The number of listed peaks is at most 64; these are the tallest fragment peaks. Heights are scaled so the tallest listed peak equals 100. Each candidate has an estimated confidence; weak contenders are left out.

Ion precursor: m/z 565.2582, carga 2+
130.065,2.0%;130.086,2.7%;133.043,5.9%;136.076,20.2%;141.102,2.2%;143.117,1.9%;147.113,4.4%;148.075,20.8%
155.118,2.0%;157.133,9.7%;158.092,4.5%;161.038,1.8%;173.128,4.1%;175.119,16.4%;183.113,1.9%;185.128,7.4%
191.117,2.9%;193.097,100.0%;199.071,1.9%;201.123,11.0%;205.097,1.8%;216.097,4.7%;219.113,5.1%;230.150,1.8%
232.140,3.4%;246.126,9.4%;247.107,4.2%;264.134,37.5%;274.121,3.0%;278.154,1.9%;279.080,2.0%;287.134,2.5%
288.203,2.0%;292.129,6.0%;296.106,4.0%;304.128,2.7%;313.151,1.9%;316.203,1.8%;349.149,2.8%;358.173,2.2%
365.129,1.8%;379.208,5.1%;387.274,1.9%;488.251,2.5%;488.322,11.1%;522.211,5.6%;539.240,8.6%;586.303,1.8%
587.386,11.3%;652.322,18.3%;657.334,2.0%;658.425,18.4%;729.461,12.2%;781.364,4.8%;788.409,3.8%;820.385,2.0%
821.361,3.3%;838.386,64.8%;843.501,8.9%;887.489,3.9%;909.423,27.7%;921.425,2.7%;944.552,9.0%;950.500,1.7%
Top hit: [Carbamidomethyl]-YAGEIC[Carbamidomethyl]GFR - 80%; alternatively something unlisted - 20%
Peak labels:
imm. C(cam) 133.043
imm. Y 136.076
y1-NH3 158.092
y1 175.119
a1 193.097
internal GF 205.097
a2 264.134
b2-H2O 274.121
b2 292.129
b3 349.149
internal C[Carbamidomethyl]GF 365.129
y3 379.208
y4-NH3 522.211
y4 539.240
y5 652.322
y6 781.364
y7-NH3 821.361
y7 838.386
y8 909.423

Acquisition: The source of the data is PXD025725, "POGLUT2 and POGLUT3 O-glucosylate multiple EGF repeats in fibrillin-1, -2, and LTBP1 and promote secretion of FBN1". The sample material stems from Homo sapiens. Recorded for this sample: strain: HEK293T; material: recombinant protein purified from conditioned medium; genotype: wild type; protein: FBN1 N-terminal fragment. Protease used: trypsin. The instrument was Q Exactive, and the fragmentation method was HCD.